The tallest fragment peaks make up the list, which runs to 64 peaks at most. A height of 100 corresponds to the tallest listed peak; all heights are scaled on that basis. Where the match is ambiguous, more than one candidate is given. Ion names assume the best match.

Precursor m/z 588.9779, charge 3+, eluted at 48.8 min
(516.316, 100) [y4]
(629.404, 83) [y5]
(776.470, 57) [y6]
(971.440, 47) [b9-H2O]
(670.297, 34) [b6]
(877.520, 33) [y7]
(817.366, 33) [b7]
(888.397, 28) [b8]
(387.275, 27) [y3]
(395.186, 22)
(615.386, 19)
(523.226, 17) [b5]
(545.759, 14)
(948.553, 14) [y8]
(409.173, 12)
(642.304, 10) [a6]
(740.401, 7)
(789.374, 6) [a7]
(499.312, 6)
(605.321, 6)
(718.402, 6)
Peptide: DGVHNFFATFIEVLR
Match confidence: 99%
Lower-ranked matches: none close
PTMs: none
Formula: C83H121N21O22
Calculated monoisotopic mass: 1763.8995 Da
Precursor error: +7.0 ppm
Explained intensity: 84%
Backbone bonds with an ion: 8 of 14
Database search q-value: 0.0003
Precursor neutral mass: 1763.912 Da

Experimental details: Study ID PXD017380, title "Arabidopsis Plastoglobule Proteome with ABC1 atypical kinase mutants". Species: Arabidopsis thaliana. Conditions of this sample: strain: Col-0; time: 2.5 weeks growth; medium: soil, 16 hour photoperiod. Proteolytic enzyme: trypsin. Instrument used: Q Exactive.